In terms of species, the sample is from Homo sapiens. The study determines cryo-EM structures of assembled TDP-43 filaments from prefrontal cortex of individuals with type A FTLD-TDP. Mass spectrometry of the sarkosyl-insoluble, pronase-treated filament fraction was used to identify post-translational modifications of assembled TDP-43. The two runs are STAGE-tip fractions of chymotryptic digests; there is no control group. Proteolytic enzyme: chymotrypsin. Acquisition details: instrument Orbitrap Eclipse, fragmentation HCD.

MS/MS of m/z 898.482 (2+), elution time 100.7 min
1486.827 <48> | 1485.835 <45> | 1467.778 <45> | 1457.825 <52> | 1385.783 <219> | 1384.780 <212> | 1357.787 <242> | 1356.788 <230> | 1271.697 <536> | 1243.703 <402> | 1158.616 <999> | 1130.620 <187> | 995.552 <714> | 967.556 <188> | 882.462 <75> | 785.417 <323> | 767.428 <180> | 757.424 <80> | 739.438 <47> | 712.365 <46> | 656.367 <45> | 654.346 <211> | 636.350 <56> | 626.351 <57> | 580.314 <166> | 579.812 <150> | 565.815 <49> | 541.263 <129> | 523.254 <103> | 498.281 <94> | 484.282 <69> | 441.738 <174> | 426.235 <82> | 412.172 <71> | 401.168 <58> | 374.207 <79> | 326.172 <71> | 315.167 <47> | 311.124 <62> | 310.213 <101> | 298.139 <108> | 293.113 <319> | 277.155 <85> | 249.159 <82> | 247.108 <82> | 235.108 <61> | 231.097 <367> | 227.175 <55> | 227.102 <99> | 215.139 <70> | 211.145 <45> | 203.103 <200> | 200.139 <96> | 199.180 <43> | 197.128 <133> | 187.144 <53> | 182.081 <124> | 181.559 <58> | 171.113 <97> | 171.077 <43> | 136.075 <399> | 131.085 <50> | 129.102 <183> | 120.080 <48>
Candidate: AVVTREEPIYIITEY
How sure: 0.99
PTMs: none
Elemental formula: C83H130N18O26
Explained intensity: 78%
Bond coverage: 10 of 14
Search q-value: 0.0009
Protein match: Tyrosine-protein kinase Lyn (LYN, P07948)
Position in protein: 307-321
Order taken from the database: A1-V2, V3-E6
Fragment annotation:
* 136.075 = immonium Y
* 171.113 = b(2)
* 182.081 = y(1)
* 187.144 = IT-CO internal
* 197.128 = IT-H2O internal
* 199.180 = II-CO internal
* 203.103 = TE-CO internal
* 211.145 = PI internal
* 215.139 = IT internal
* 227.102 = EP internal
* 227.175 = II internal
* 231.097 = TE internal
* 249.159 = IY-CO internal
* 277.155 = IY internal
* 293.113 = y(2)-H2O
* 311.124 = y(2)
* 374.207 = PIY internal
* 412.172 = y(3)
* 441.738 = b(8)++
* 498.281 = b(9)++
* 579.812 = b(10)++
* 580.314 = b(10)++ isotope
* 636.350 = b(11)++
* 656.367 = b(6)
* 757.424 = a(7)
* 785.417 = b(7)
* 882.462 = b(8)
* 967.556 = a(9)
* 995.552 = b(9)
* 1130.620 = a(10)
* 1158.616 = b(10)
* 1243.703 = a(11)
* 1271.697 = b(11)
* 1356.788 = a(12)
* 1357.787 = a(12) isotope
* 1384.780 = b(12)
* 1385.783 = b(12) isotope
* 1485.835 = b(13)
* 1486.827 = b(13) isotope